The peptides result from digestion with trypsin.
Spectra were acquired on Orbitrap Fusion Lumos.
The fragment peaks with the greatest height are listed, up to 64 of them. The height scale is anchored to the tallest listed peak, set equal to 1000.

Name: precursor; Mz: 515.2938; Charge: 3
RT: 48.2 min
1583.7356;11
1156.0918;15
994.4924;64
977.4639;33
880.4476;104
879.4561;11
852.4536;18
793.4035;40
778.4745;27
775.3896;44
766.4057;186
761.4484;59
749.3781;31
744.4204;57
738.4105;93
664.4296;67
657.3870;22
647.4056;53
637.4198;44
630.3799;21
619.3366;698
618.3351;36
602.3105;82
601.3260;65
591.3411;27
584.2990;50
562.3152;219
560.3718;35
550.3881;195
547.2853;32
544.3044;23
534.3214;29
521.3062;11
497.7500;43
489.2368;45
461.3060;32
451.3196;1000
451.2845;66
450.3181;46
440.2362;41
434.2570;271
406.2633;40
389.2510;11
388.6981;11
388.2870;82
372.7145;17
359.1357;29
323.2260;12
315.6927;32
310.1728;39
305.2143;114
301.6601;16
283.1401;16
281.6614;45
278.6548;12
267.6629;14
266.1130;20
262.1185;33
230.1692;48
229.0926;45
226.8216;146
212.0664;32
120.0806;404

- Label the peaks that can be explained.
  451.3196 y1, 619.3366 b3, 120.0806 imm F, 434.2570 b1, 562.3152 b2, 550.3881 y2, 766.4057 b4, 305.2143 tag ion, 880.4476 b5, 738.4105 a4, 602.3105 b3-NH3, 664.4296 y3, 601.3260 b3-H2O, 994.4924 b6, 761.4484 y4-NH3, 647.4056 y3-NH3, 229.0926 internal NN, 406.2633 a1, 262.1185 internal FN, 977.4639 b6-NH3, 749.3781 b4-NH3, 534.3214 a2, 778.4745 y4, 591.3411 a3, 544.3044 b2-H2O, 852.4536 a5

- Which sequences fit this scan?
  (tmtpro)-EQGFNNVK(tmtpro)
Certainty: 99%

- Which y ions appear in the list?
  y1, y2, y3 and y4.

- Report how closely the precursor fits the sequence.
  The m/z should be 515.2957 in theory, so the error is -3.6 ppm.

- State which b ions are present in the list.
  b1, b2, b3, b4, b5 and b6.